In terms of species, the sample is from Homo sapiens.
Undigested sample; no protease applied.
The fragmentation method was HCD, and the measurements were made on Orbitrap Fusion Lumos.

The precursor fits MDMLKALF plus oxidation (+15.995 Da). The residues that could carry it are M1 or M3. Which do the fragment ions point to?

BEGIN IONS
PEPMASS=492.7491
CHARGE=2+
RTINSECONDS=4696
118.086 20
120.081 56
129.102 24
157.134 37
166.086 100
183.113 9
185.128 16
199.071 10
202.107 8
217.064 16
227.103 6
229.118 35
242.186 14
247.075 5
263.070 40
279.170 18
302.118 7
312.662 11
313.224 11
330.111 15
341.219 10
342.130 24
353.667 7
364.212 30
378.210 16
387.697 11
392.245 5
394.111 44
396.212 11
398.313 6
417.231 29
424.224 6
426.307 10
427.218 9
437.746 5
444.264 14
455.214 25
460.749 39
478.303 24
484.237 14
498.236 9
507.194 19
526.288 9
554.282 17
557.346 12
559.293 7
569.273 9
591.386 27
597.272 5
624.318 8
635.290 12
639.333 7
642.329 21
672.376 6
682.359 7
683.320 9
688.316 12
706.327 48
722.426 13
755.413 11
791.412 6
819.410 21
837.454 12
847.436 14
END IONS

The site is M1, and the peptide is written M[+15.9949]DMLKALF. Placement on M1 fits b2 at 263.070, y6 at 722.426 and y7 at 837.454; placement on M3 does not.

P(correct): 0.99
Peak labels: y1 at 166.086, y2 at 279.170, y4 at 478.303, y5 at 591.386, y6 at 722.426, y7 at 837.454, b2 at 263.070, b3 at 394.111, b4 at 507.194, b5 at 635.290, b6 at 706.327, b6++ at 353.667, b7 at 819.410, b2-CH4SO at 199.071, b3-CH4SO at 330.111, b6-CH4SO at 642.329, b6-H2O at 688.316, b7-CH4SO at 755.413, a7 at 791.412, precursor-CH4SO++ at 460.749, precursor-NH3++ at 484.237, int AL-CO at 157.134, int AL at 185.128, int LK at 242.186, int DM at 247.075, int LKA at 313.224, int LKAL at 426.307, int MLKA at 444.264, imm(F) at 120.081